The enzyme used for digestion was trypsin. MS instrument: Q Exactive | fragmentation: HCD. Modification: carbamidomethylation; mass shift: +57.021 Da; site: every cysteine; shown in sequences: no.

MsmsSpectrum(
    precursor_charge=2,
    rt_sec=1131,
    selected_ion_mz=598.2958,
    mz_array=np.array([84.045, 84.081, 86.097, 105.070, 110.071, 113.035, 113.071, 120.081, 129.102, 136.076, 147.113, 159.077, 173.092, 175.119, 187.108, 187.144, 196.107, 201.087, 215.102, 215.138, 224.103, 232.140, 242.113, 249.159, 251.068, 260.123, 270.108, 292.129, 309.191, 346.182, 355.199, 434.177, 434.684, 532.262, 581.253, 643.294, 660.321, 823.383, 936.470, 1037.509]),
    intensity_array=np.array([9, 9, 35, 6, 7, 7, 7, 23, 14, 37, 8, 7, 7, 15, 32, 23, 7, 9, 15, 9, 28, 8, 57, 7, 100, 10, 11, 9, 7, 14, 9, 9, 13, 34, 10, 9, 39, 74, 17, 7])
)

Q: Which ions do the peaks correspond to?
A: [(175.119, "y1 +R"), (232.140, "y2 +G"), (346.182, "y3 +N"), (532.262, "y4 +W"), (660.321, "y5 +Q"), (823.383, "y6 +Y"), (936.470, "y7 +L"), (1037.509, "y8 +T"), (159.077, "b2 +GT"), (260.123, "b3 +T"), (643.294, "y5-NH3"), (242.113, "b3-H2O"), (355.199, "b4-H2O"), (187.144, "TL-CO internal"), (215.138, "TL internal"), (292.129, "YQ internal"), (84.045, "imm(Q-NH3)"), (86.097, "imm(L/I)"), (136.076, "imm(Y)")]

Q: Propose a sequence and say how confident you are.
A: {"GTTLYQWNGR": "high, 99%"}

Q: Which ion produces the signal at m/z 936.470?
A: The signal at m/z 936.470 is annotated y7: the last 7 residues (LYQWNGR), charge 1+.

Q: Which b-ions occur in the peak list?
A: b2 and b3.